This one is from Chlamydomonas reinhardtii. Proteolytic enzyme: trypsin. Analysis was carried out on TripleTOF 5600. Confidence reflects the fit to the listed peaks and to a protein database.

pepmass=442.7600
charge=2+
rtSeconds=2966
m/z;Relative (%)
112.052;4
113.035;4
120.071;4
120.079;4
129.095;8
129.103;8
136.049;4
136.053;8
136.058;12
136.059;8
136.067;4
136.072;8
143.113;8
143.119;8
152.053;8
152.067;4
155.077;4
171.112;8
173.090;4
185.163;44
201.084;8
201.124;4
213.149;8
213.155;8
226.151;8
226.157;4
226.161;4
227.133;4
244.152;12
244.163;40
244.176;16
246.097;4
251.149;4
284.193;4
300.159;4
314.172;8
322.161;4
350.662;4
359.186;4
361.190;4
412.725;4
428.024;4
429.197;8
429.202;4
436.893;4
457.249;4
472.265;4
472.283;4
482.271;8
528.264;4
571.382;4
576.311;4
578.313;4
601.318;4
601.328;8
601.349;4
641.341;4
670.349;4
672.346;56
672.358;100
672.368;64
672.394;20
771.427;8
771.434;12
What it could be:
1. LVAEIDPK | 0.99
Modified residues: none | Molecular formula: C40H69N9O13 | Calculated monoisotopic mass: 883.5015 Da | Intensity explained: 36% | Bonds covered: 6 of 7 | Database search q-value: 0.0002 | Taxon: Chlamydomonas reinhardtii | Order taken from the database: P7-K8
Matched peaks:
185.163  a2
213.155  b2
244.163  y2
284.193  b3
314.172  int AEI
359.186  y3
429.197  int AEID
472.283  y4
601.318  y5
641.341  b6
672.358  y6
771.427  y7